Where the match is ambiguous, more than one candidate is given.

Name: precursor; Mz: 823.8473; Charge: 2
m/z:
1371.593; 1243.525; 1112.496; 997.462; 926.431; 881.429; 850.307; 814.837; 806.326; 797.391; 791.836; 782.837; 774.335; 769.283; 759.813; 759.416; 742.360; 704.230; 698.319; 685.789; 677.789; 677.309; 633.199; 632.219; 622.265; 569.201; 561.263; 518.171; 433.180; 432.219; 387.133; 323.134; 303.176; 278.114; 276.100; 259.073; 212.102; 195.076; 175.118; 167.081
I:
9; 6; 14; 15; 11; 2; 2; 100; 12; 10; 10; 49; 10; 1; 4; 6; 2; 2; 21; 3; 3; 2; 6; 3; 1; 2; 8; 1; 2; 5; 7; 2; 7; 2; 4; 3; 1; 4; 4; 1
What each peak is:
175.12,y1 +R
303.18,y2 +Q
432.22,y3 +E
561.26,y4 +E
698.32,y5 +H
797.39,y6 +V
926.43,y7 +E
997.46,y8 +A
1112.50,y9 +D
1243.53,y10 +M
622.27,y10^2
1371.59,y11 +Q
759.81,y12^2 +M(ox)
276.10,b2 +QM(ox)
850.31,b7
677.79,y11-NH3^2
212.10,b2-CH4SO
259.07,b2-NH3
387.13,b3-NH3
518.17,b4-NH3
632.22,b5-H2O
633.20,b5-NH3
704.23,b6-NH3
814.84,precursor-H2O^2
Suggested sequence: QM(ox)QMDAEVHEEQR - 99%
Modifications: oxidation on M2
Error: -1.5 ppm
Intensity explained: 69%
Cleavages seen: 12 of 12
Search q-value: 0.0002
Measured neutral mass: 1645.680 Da

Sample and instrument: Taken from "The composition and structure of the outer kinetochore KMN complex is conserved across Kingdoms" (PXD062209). The sample originates from Arabidopsis thaliana. Sample details: material: cell suspension culture; extract: GSrhino affinity purification, on-bead digest. The proteins were cleaved with trypsin. Spectra from Q Exactive.